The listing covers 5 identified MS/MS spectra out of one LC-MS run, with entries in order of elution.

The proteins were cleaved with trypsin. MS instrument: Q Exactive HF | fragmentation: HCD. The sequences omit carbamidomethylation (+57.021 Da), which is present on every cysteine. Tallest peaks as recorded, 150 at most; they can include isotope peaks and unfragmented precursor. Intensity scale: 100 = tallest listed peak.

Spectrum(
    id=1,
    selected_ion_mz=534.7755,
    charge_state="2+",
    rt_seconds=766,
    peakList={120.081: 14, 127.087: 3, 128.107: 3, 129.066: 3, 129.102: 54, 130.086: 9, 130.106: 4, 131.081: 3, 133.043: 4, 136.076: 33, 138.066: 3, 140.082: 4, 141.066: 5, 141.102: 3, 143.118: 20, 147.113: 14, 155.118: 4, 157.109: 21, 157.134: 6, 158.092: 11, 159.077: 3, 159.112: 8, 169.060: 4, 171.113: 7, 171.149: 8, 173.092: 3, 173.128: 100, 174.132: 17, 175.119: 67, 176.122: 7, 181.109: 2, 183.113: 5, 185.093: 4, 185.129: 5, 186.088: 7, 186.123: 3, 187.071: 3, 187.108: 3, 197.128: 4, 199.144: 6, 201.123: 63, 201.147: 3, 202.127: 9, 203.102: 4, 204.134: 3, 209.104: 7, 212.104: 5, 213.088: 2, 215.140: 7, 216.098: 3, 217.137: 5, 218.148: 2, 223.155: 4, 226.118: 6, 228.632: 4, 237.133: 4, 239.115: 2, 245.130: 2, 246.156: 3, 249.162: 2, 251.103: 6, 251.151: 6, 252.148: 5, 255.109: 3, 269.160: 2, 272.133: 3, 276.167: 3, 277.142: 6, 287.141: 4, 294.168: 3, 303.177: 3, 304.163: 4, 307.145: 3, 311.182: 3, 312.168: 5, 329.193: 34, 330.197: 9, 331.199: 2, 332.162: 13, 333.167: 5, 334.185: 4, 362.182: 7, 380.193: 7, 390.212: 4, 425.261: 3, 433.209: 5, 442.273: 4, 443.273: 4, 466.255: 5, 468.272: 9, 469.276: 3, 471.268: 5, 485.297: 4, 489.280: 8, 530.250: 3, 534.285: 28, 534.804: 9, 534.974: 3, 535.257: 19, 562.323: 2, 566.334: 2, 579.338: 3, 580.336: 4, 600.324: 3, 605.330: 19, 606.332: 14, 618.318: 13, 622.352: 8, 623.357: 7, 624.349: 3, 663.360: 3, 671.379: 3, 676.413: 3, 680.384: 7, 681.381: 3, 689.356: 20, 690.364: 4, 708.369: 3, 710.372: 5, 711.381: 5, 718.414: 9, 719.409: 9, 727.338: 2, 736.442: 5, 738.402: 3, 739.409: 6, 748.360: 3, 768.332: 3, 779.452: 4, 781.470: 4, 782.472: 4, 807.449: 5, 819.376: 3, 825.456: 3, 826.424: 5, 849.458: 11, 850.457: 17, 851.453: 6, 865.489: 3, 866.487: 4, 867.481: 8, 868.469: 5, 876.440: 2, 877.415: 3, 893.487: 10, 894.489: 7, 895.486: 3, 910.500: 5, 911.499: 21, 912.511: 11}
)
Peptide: ELHAEVGASR - 90%
Precursor neutral mass: 1067.536 Da
Peak annotations:
- 157.11: y1-H2O
- 158.09: y1-NH3
- 175.12: y1
- 176.12: y1 isotope
- 215.14: a2
- 362.18: b3-H2O
- 380.19: b3
- 390.21: y4
- 471.27: y5-H2O
- 489.28: y5
- 618.32: y6
- 689.36: y7
- 690.36: y7 isotope
- 826.42: y8

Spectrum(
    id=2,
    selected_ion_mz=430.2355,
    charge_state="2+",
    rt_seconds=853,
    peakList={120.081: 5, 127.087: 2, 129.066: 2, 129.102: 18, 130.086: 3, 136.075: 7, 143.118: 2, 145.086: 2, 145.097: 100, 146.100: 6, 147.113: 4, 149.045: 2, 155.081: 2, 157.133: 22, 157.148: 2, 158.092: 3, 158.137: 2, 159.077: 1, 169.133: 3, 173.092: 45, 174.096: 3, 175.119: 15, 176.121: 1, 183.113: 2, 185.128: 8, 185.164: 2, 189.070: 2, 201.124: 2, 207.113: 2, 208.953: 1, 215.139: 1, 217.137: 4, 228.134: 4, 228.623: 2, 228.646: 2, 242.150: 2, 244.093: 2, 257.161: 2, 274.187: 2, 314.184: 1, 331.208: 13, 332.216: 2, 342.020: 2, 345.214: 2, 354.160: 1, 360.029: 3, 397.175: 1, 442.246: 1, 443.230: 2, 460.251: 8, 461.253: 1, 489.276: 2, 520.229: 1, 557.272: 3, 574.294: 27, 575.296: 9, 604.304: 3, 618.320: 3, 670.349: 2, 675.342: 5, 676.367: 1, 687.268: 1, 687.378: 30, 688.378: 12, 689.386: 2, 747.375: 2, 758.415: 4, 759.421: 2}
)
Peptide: TALNEGVR - 99%
Precursor neutral mass: 858.456 Da
Peak annotations:
- 145.10: a2
- 146.10: a2 isotope
- 155.08: b2-H2O
- 157.13: internal AL-CO
- 158.09: y1-NH3
- 158.14: internal AL-CO isotope
- 173.09: b2
- 174.10: b2 isotope
- 175.12: y1
- 176.12: y1 isotope
- 185.13: internal AL
- 228.13: internal LN
- 244.09: internal NE
- 257.16: y2-NH3
- 274.19: y2
- 314.18: y3-NH3
- 331.21: y3
- 460.25: y4
- 461.25: y4 isotope
- 557.27: y5-NH3
- 574.29: y5
- 575.30: y5 isotope
- 670.35: y6-NH3
- 687.38: y6
- 688.38: y6 isotope
- 689.39: y6 2nd isotope
- 758.42: y7
- 759.42: y7 isotope

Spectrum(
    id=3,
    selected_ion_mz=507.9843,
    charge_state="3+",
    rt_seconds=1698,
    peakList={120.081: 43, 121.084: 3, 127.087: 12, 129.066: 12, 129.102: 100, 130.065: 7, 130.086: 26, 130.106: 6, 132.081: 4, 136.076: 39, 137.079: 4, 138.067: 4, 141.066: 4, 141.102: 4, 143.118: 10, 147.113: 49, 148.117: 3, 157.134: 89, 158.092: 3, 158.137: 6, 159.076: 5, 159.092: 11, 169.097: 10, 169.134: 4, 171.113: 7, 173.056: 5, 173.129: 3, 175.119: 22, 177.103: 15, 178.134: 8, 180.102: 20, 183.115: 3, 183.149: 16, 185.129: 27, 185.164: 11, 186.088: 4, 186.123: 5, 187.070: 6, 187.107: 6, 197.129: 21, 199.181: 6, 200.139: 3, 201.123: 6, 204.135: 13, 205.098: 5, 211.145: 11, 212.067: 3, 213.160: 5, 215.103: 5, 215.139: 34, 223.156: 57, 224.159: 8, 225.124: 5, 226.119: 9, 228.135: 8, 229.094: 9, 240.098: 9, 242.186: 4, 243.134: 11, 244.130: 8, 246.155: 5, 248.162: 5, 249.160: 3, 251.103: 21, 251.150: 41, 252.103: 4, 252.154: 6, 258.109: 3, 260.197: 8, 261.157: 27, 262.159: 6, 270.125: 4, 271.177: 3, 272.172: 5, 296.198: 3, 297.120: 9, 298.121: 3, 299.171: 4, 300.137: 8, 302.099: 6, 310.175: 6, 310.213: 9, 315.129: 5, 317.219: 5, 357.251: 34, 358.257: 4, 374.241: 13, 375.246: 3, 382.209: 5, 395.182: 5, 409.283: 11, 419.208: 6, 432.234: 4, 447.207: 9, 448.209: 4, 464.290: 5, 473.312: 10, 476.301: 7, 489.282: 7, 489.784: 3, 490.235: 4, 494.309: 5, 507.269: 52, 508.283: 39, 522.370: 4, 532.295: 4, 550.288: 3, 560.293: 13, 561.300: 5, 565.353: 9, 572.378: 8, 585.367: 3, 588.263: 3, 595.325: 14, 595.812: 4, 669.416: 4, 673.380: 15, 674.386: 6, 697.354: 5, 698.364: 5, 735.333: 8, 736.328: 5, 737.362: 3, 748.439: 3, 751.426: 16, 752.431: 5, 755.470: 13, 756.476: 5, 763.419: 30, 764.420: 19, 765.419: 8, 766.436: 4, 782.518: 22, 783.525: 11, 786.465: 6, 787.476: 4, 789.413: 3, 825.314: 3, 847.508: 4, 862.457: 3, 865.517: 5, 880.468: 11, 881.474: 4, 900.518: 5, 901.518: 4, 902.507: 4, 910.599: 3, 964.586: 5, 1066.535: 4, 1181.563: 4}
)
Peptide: ALEQGLKPIVVINK - 95%
Precursor neutral mass: 1520.931 Da
Peak annotations:
- 129.10: y1-H2O
- 130.09: y1-NH3
- 130.11: y1-H2O isotope
- 147.11: y1
- 148.12: y1 isotope
- 157.13: a2
- 158.14: a2 isotope
- 185.13: b2
- 244.13: y2-NH3
- 261.16: y2
- 262.16: y2 isotope
- 297.12: internal EQG-H2O
- 298.12: internal EQG-H2O isotope
- 299.17: internal QGL
- 310.21: internal PIV
- 315.13: internal EQG
- 374.24: y3
- 375.25: y3 isotope
- 409.28: internal PIVV
- 473.31: y4
- 522.37: internal PIVVI
- 572.38: y5
- 669.42: y12²⁺
- 782.52: y7
- 783.53: y7 isotope

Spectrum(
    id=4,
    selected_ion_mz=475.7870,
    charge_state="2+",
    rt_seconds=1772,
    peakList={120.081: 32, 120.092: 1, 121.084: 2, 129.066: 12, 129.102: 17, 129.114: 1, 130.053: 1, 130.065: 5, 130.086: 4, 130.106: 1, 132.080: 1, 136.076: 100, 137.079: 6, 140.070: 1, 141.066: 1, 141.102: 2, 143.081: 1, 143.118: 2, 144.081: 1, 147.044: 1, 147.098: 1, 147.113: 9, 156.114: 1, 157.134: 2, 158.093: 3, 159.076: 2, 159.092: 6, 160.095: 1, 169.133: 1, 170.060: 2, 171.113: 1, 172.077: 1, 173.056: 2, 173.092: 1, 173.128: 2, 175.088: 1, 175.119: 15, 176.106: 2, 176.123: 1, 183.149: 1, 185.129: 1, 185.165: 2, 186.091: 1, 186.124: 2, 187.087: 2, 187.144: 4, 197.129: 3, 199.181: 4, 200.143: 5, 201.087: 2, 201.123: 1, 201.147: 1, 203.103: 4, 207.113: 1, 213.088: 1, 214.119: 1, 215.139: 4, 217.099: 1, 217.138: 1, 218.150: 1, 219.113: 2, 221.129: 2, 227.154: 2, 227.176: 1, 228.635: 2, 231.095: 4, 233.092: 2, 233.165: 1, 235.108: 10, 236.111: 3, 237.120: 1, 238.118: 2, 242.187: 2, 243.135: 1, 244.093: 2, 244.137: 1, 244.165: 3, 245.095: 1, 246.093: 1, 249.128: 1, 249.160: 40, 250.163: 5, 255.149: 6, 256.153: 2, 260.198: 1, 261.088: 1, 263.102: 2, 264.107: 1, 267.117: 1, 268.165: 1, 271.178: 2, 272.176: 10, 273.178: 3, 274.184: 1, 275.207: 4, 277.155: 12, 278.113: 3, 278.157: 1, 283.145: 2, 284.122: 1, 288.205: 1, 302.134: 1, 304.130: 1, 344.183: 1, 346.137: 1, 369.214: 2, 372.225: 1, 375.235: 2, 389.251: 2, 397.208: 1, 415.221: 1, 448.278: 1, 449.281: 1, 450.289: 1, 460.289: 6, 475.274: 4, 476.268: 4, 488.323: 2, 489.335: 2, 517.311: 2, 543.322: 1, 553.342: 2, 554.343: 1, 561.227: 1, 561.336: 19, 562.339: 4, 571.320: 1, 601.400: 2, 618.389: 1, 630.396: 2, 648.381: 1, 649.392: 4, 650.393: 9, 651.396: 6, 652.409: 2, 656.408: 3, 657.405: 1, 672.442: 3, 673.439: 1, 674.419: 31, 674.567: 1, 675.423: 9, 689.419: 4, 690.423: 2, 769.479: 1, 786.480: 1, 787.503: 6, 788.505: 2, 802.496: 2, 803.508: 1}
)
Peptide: YLLTATLR - 98%
Precursor neutral mass: 949.559 Da
Peak annotations:
- 129.11: imm(R)
- 136.08: imm(Y)
- 137.08: imm(Y) isotope
- 158.09: y1-NH3
- 173.09: internal TA
- 175.12: y1
- 176.12: y1 isotope
- 187.14: internal LT-CO
- 197.13: internal LT-H2O
- 199.18: internal LL-CO
- 215.14: internal LT
- 227.18: internal LL
- 249.16: a2
- 250.16: a2 isotope
- 271.18: y2-NH3
- 277.16: b2
- 278.16: b2 isotope
- 288.21: y2
- 372.23: b3-H2O
- 389.25: y3
- 460.29: y4
- 543.32: y5-H2O
- 561.34: y5
- 562.34: y5 isotope
- 656.41: y6-H2O
- 657.41: y6-H2O isotope
- 674.42: y6
- 675.42: y6 isotope
- 787.50: y7
- 788.51: y7 isotope

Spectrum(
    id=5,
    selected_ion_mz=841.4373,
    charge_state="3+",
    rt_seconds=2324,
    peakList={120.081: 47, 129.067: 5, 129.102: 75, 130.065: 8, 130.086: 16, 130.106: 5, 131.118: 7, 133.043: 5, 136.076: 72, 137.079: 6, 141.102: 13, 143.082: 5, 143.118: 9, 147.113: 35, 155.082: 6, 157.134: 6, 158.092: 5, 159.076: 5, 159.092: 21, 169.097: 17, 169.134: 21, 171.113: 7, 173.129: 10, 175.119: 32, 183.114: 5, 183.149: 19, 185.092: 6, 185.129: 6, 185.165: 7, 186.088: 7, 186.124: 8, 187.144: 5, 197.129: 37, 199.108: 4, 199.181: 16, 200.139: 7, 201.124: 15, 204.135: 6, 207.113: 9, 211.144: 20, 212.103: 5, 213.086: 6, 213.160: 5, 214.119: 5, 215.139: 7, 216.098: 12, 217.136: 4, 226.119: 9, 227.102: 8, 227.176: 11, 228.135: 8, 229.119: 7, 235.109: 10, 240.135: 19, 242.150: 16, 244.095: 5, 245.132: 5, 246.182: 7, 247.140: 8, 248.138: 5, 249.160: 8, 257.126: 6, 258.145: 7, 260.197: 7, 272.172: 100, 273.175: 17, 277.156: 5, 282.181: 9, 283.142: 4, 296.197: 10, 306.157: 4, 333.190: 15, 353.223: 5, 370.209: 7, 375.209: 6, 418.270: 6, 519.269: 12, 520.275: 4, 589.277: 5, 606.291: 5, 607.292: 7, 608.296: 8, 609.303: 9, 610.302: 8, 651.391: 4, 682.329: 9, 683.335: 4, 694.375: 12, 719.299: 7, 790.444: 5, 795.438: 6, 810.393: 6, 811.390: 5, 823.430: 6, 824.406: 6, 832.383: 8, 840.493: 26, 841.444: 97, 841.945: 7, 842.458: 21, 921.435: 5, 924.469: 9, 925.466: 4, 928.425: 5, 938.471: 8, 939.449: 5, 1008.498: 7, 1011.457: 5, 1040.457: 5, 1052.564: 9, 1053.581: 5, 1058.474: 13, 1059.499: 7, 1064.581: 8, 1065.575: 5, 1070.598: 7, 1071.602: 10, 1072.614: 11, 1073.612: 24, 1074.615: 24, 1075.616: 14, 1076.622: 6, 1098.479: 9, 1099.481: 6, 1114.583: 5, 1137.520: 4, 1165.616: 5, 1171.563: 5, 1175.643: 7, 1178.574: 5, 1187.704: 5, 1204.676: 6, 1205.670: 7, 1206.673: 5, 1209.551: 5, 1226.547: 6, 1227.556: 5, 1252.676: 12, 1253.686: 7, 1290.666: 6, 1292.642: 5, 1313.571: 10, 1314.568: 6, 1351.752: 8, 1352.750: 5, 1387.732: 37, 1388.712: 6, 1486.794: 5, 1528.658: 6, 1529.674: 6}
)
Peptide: IPAAYSNDPEIVSLKEYVDTAVK - 99%
Precursor neutral mass: 2521.290 Da
Peak annotations:
- 129.10: y1-H2O
- 130.09: y1-NH3
- 130.11: y1-H2O isotope
- 136.08: imm(Y)
- 137.08: imm(Y) isotope
- 147.11: y1
- 183.15: a2
- 201.12: y4-NH3²⁺
- 211.14: b2
- 240.14: internal PAA
- 246.18: y2
- 258.15: y5-H2O²⁺
- 282.18: b3
- 418.27: y4
- 520.28: internal KEYV
- 832.38: b8
- 841.44: prec³⁺
- 924.47: y8
- 925.47: y8 isotope
- 1052.56: y9
- 1058.47: b10
- 1171.56: b11
- 1252.68: y11
- 1253.69: y11 isotope
- 1351.75: y12
- 1352.75: y12 isotope